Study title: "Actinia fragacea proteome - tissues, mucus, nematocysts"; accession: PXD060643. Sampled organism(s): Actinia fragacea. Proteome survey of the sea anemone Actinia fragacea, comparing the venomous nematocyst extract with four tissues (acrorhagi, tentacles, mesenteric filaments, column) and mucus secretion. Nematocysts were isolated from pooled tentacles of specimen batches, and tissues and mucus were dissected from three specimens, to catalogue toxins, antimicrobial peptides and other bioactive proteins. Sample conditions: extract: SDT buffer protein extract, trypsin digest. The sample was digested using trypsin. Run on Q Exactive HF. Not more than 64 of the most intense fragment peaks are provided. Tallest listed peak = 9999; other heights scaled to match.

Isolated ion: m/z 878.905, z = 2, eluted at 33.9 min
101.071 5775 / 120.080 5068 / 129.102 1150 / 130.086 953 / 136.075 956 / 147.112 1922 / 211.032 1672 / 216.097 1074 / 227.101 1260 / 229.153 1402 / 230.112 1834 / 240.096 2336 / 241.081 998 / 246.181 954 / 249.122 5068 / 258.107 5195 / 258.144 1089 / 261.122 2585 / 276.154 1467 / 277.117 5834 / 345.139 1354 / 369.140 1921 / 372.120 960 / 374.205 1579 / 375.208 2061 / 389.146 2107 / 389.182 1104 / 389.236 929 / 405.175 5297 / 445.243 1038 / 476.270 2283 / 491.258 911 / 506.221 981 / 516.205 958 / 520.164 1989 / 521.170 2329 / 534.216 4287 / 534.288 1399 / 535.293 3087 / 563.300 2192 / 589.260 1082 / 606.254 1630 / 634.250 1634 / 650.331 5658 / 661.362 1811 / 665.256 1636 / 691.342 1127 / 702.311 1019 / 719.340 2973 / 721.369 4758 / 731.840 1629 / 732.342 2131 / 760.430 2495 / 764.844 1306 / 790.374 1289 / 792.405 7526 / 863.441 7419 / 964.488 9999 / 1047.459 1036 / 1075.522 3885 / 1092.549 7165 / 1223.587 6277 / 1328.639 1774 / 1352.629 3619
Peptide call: FEQEMQTAAASSSLEK
Estimated probability: 99%
Modified residues: none
Chemical formula: C73H117N19O29S
Bond coverage: 14 of 15
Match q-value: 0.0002
From protein: Actin, cytoplasmic-like (LOC116301916, A0A6P8IJM9)
Specificity: one end was not made by the enzyme
Residues whose order the peaks leave open: F1-E2
Ions assigned: 101.07 Q immonium, 120.08 F immonium, 129.10 y1-H2O, 130.09 y1-NH3, 147.11 y1, 230.11 QT internal, 240.10 EQ-H2O internal, 249.12 a2, 258.11 EQ internal, 258.14 y2-H2O, 276.15 y2, 277.12 b2, 389.15 QEM internal, 389.24 y3, 405.18 b3, 476.27 y4, 506.22 a4, 516.21 b4-H2O, 534.22 b4, 563.30 y5, 650.33 y6, 665.26 b5, 721.37 y7, 731.84 y14-H2O++, 732.34 y14-H2O++ isotope, 792.41 y8, 863.44 y9, 964.49 y10, 1075.52 y11-NH3, 1092.55 y11, 1223.59 y12, 1352.63 y13